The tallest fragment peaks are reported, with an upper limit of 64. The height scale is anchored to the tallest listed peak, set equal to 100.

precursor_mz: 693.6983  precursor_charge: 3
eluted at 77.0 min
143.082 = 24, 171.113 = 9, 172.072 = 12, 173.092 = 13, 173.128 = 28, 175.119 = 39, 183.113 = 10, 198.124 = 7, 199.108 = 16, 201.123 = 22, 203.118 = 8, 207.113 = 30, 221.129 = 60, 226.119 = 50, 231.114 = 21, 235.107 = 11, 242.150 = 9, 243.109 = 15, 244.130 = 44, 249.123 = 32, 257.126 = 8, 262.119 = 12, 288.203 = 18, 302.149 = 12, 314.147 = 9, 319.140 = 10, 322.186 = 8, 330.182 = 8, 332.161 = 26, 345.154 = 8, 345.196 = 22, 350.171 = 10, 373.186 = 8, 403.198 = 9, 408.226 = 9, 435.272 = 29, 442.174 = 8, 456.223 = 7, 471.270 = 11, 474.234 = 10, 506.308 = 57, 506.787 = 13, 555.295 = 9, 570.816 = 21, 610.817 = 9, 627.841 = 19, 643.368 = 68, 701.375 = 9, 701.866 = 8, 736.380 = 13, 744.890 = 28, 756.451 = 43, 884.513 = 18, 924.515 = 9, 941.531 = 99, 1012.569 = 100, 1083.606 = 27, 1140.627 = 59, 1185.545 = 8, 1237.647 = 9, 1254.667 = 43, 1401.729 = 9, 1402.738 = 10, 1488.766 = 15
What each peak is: b2 at 143.082 | NG internal at 172.072 | AT internal at 173.092 | TV-CO internal at 173.128 | y1 at 175.119 | TV-H2O internal at 183.113 | TV internal at 201.123 | SF-CO internal at 207.113 | TF-CO internal at 221.129 | b3-H2O at 226.119 | TF-H2O internal at 231.114 | SF internal at 235.107 | QL internal at 242.150 | NGA internal at 243.109 | b3 at 244.130 | TF internal at 249.123 | AGQ internal at 257.126 | FN internal at 262.119 | y2 at 288.203 | NGAA internal at 314.147 | FNG internal at 319.140 | y5(2+) at 322.186 | TFT-H2O internal at 332.161 | TFT internal at 350.171 | b4-H2O at 373.186 | y3 at 435.272 | y8(2+) at 471.270 | b5-H2O at 474.234 | y4 at 506.308 | y9(2+) at 506.787 | y11(2+) at 570.816 | y12(2+) at 627.841 | y5 at 643.368 | y13(2+) at 701.375 | y14-NH3(2+) at 736.380 | y14(2+) at 744.890 | y6 at 756.451 | y7 at 884.513 | y8 at 941.531 | y9 at 1012.569 | y10 at 1083.606 | y11 at 1140.627 | y12-NH3 at 1237.647 | y12 at 1254.667 | y13 at 1401.729 | y13 iso1 at 1402.738 | y14 at 1488.766
Peptide call: AATFTVSFNGAAGQLHAFIR
Est. probability: 0.99
Elemental formula: C95H143N27O26 | Mass error: +1.6 ppm | Source protein: Filamin-A (DPMN_032751, A0A9D4RKE0) | Location: 559-578 | Protein's organism: Dreissena polymorpha | Neutral mass: 2078.073 Da | Residues the ladder does not order: F4-V6

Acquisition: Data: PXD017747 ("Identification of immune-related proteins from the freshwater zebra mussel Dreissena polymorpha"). The sample originates from Dreissena polymorpha. The study looks for immune proteins of the zebra mussel Dreissena polymorpha by exposing pooled hemolymph ex vivo for 4 h to the protozoan Cryptosporidium parvum or to RNA poly I:C (a virus mimic), against unexposed controls. Hemocytes and plasma were analysed separately by label-free shotgun proteomics, with five replicates per condition and compartment. The peptides come from proteins digested with trypsin. Acquisition instrument: Q Exactive HF.